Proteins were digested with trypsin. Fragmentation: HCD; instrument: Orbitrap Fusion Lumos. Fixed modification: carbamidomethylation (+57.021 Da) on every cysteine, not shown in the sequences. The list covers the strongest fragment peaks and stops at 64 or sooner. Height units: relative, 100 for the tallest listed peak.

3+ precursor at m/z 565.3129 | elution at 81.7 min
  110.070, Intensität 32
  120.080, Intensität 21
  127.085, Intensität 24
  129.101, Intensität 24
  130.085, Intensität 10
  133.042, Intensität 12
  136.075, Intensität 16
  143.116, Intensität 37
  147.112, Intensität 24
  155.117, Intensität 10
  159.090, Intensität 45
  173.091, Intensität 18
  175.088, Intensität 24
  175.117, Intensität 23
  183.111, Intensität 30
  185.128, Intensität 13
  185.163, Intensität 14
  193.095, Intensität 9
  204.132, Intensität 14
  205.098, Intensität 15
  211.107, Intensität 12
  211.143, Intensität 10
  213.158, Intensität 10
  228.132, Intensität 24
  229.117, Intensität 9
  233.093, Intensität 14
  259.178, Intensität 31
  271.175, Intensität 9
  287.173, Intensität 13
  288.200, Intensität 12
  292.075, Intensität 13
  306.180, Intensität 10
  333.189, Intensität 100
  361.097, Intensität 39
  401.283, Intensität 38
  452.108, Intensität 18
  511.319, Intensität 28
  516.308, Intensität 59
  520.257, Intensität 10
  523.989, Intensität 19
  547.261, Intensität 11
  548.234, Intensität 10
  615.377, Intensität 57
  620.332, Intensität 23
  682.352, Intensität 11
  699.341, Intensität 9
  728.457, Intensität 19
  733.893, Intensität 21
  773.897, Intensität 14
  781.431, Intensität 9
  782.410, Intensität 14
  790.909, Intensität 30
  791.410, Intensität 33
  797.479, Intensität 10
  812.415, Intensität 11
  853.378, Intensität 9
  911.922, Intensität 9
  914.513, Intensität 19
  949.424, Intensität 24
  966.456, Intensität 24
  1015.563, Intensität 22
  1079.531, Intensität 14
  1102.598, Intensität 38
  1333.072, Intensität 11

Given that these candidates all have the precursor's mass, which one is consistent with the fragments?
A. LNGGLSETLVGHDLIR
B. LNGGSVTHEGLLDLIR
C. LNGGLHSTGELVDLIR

LNGGLHSTGELVDLIR, labeled C. Matched b and y ion counts: 8 for A, 7 for B and 15 for C.

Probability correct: 99%
Marked peaks:
110.07 → immonium H
175.12 → y1
211.11 → b2-NH3
228.13 → b2
271.18 → y2-NH3
288.20 → y2
401.28 → y3
516.31 → y4
615.38 → y5
620.33 → y11^2
728.46 → y6
733.89 → y14^2
782.41 → y15-NH3^2
790.91 → y15^2
791.41 → y15^2 13C
914.51 → y8
949.42 → b10-NH3
966.46 → b10
1015.56 → y9
1079.53 → b11
1102.60 → y10